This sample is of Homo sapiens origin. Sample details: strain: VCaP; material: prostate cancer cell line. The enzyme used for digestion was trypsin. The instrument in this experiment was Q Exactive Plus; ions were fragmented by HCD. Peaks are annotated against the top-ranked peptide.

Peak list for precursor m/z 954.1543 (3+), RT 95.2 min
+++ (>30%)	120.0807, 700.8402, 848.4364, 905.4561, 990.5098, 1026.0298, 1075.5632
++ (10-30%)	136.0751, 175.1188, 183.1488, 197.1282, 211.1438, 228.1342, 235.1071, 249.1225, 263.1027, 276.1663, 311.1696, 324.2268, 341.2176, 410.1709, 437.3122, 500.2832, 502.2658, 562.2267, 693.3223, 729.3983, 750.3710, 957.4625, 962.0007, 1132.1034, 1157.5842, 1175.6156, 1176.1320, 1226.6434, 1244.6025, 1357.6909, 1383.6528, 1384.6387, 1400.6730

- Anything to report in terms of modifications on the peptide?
  No modifications to list.

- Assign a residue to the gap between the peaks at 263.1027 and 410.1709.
  With a residue mass of 147.0684, phenylalanine (F) matches the gap of 147.0682.

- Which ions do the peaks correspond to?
  990.51	y19 2+
1026.03	y20 2+
1075.56	y21 2+
905.46	y17 2+
848.44	y16 2+
120.08	Imm-F
700.84	y13 2+
276.17	y2
228.13	internal IN
263.10	b2
962.00	y18 2+
1400.67	y13
175.12	y1
693.32	b6-H2O
235.11	a2
1175.62	y23 2+
729.40	y6
1383.65	y13-NH3
341.22	internal LVAG
410.17	b3
1132.10	y22 2+
197.13	internal PV
249.12	internal FT
311.17	internal NPV
750.37	y14 2+
502.27	y4

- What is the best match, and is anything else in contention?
  DFFTSLVAGINPVVPGETSAEARPETR (0.99)